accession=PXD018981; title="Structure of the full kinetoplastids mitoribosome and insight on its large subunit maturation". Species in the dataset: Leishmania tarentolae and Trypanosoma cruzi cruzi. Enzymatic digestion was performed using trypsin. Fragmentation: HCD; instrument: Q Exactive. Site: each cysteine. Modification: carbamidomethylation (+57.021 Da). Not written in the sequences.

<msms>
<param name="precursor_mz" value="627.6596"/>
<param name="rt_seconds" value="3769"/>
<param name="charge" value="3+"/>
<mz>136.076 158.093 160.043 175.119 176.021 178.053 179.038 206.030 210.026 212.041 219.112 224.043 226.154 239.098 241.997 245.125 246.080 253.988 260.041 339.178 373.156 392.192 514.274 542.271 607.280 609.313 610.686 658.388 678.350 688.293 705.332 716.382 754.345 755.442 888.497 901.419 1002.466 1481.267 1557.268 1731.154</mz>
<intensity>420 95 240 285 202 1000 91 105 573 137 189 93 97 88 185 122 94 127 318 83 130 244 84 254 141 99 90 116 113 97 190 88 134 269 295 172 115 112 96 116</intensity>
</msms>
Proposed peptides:
1) KPNVSAGPKTFFNSSGSR (confidence 90%)
Monoisotopic mass: 1879.9541 Da | Backbone bonds with an ion: 7 of 17 | From protein: Uncharacterized protein (LtaPh_3629800, A0A640KV11) | Taxon: Leishmania tarentolae | Observed mass: 1879.957 Da | Residues the ladder does not order: K1-P2, N3-S5, A6-K9, N13-S17
Fragment assignments: 158.093 y1-NH3+ | 175.119 y1+ | 226.154 b2+ | 245.125 y2-NH3+ | 607.280 y6+ | 678.350 y13++ | 754.345 y7+ | 901.419 y8+ | 1002.466 y9+